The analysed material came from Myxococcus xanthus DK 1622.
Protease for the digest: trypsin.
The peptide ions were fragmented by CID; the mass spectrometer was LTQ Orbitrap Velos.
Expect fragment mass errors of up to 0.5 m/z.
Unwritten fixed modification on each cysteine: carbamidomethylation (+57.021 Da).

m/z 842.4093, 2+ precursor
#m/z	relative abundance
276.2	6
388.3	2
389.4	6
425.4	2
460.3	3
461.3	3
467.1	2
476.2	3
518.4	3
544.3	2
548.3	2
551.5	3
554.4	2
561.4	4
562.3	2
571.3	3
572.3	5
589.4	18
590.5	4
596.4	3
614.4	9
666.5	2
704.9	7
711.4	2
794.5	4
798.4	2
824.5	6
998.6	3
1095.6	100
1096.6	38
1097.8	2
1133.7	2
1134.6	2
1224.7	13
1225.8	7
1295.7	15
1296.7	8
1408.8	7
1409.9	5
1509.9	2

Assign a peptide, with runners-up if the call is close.
FQIAEPGFQDYGGVR
Estimated confidence: 99%

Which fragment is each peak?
{"b2": 276.2, "y4": 388.3, "b3": 389.4, "b4": 460.3, "y5": 551.5, "a5": 561.4, "b5-H2O": 571.3, "b5-NH3": 572.3, "b5": 589.4, "b5 isotope": 590.5, "y6": 666.5, "y13^2": 704.9, "y7": 794.5, "y9": 998.6, "y10": 1095.6, "y10 isotope": 1096.6, "b10": 1133.7, "b10 isotope": 1134.6, "y11": 1224.7, "y11 isotope": 1225.8, "y12": 1295.7, "b11": 1296.7, "y13": 1408.8, "y13 isotope": 1409.9}

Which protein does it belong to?
4-hydroxy-4-methyl-2-oxoglutarate aldolase (MXAN_0390, Q1DFB2), residues 22 to 36.

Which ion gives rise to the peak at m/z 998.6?
m/z 998.6 corresponds to y9, i.e. the last 9 residues (GFQDYGGVR), charge 1+.

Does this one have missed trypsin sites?
Count: 0.

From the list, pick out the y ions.
y4, y5, y6, y7, y9, y10, y11, y12 and y13.